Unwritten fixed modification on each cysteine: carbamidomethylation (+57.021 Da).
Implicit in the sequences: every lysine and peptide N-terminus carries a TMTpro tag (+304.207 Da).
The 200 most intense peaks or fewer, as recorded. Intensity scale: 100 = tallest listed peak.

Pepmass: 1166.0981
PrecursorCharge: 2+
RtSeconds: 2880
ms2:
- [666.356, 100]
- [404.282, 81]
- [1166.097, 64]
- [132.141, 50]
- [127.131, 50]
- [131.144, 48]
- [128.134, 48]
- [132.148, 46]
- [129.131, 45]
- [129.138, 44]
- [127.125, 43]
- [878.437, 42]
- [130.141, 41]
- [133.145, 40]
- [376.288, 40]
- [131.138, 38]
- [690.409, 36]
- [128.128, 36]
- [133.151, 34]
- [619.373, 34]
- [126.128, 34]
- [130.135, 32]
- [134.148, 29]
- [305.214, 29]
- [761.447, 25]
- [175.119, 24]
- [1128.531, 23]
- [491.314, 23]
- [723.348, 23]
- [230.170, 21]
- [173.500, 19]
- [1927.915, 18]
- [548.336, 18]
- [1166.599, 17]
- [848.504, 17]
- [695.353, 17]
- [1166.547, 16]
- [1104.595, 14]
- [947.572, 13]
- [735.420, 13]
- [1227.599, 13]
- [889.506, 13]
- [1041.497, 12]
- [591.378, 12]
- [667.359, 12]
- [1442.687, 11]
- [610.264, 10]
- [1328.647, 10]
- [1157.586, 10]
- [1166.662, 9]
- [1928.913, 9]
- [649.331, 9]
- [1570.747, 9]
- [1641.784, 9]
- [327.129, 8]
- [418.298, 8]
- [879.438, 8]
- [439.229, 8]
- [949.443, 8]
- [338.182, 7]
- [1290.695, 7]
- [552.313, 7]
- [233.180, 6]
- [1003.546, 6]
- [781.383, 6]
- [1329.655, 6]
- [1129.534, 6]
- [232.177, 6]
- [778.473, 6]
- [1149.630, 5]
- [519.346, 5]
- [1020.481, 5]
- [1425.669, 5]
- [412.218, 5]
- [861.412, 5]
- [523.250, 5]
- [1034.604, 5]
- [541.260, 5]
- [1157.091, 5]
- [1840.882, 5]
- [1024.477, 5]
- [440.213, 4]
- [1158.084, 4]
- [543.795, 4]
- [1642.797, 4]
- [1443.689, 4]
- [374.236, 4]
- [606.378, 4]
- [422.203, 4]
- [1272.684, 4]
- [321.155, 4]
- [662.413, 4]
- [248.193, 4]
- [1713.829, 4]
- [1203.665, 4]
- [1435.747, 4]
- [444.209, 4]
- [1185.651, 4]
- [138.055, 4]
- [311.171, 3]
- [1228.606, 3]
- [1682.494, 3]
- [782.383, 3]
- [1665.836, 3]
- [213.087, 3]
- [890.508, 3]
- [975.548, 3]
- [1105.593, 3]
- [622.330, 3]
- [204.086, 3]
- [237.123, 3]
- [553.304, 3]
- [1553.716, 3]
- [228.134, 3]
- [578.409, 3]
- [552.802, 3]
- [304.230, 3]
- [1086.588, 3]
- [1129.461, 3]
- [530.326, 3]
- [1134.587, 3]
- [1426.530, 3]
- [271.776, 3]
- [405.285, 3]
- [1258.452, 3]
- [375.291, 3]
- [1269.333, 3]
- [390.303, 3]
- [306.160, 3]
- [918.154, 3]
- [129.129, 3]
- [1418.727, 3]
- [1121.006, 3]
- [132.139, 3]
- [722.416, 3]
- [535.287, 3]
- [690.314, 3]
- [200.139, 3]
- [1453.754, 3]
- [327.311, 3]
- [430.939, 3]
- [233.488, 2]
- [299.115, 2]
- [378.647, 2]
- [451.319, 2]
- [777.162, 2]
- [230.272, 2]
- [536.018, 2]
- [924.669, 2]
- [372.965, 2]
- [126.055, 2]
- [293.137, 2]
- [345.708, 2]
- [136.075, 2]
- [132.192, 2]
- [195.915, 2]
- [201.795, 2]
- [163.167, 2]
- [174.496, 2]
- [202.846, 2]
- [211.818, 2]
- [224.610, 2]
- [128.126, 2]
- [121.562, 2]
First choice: VSGAAAQNTVSYPDNLTYR, 99%
Modified residues: only the fixed ones
Formula: C95[13C]7H160N26[15N]2O34
Monoisotopic mass: 2330.1827 Da
Error: -0.5 ppm
Precursor neutral mass: 2330.182 Da
Order not fixed by the main ion series: none
Assigned peaks:
ion	m/z
tag reporter	126.13
tag reporter	127.13
tag reporter	127.13
tag reporter	128.13
tag reporter	128.13
tag reporter	128.13
tag reporter	129.13
tag reporter	129.13
tag reporter	129.14
tag reporter	130.14
tag reporter	130.14
tag reporter	131.14
tag reporter	131.14
tag reporter	132.14
tag reporter	132.14
tag reporter	132.15
tag reporter	133.15
tag reporter	133.15
tag reporter	134.15
imm. Y	136.08
y_1	175.12
internal NL-CO	200.14
internal PD	213.09
internal NL	228.13
cleaved tag	305.21
y_2-NH3	321.16
internal PDN	327.13
y_2	338.18
a_1	376.29
b_1	404.28
b_1 isotope	405.29
y_3-NH3	422.20
y_3	439.23
internal PDNL	440.21
internal DNLT	444.21
b_2	491.31
b_3-H2O	530.33
y_4-NH3	535.29
internal PDNLT	541.26
b_3	548.34
y_4	552.31
a_4	591.38
b_4	619.37
y_5-NH3	649.33
a_5	662.41
y_5	666.36
y_5 isotope	667.36
b_5	690.41
b_6	761.45
y_6	781.38
y_6 isotope	782.38
y_7-NH3	861.41
y_7	878.44
y_7 isotope	879.44
b_7	889.51
b_7 isotope	890.51
a_8	975.55
b_8	1003.55
y_8-NH3	1024.48
y_8	1041.50
b_9-H2O	1086.59
b_9	1104.60
b_9 isotope	1105.59
y_9	1128.53
y_9 isotope	1129.53
parent-H2O++	1157.09
parent-NH3++	1157.59
parent-NH3++ isotope	1158.08
parent++	1166.10
parent++ isotope	1166.60
b_10-H2O	1185.65
b_10	1203.67
y_10	1227.60
y_10 isotope	1228.61
b_11-H2O	1272.68
b_11	1290.70
y_11	1328.65
y_11 isotope	1329.66
y_12-NH3	1425.67
b_12-H2O	1435.75
y_12	1442.69
y_12 isotope	1443.69
b_12	1453.75
y_13-NH3	1553.72
y_13	1570.75
y_14	1641.78
y_14 isotope	1642.80
b_14	1665.84
y_17	1840.88
y_18	1927.92
y_18 isotope	1928.91

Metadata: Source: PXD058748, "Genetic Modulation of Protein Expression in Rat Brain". Organism(s): Rattus norvegicus. The sample: material: whole brain. The digesting enzyme was trypsin. Spectra were recorded on Orbitrap Fusion using HCD fragmentation.